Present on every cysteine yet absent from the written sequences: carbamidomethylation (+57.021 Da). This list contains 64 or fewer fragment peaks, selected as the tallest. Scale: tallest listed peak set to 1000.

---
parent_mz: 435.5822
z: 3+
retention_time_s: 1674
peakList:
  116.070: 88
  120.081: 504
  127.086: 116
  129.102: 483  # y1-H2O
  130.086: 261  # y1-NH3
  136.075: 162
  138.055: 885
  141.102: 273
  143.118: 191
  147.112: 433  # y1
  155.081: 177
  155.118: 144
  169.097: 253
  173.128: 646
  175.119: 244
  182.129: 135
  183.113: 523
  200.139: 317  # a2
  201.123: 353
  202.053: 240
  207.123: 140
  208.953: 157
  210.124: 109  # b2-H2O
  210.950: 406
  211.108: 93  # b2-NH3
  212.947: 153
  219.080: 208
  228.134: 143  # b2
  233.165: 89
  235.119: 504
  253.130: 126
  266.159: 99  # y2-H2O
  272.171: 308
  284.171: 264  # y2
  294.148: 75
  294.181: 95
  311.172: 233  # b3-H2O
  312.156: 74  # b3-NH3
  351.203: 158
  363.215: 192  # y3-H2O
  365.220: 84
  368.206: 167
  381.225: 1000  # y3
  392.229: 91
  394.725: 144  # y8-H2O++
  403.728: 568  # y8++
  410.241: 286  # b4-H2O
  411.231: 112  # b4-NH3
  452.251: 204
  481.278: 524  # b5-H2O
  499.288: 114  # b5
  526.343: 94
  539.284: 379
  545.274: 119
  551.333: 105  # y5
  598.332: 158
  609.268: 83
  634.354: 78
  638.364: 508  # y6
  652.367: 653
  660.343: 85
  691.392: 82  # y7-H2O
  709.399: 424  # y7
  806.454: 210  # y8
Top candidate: QVTVAPASGLPHK, probability 0.99
Theoretical neutral mass: 1303.7248 Da
Mass error: -0.0 ppm
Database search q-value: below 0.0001
Order not shown by the fragments: Q1-V2, T3-A5, G9-L10

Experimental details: Sample from Homo sapiens. Sample conditions: strain: OSU-CLL; material: cells; treatment: alkyne-tagged analog 19; time: 2 h; extract: click-chemistry biotin azide streptavidin pull-down, tryptic digest. The protease here was trypsin. Peptides were fragmented with HCD and the spectra were recorded on Orbitrap Fusion Lumos.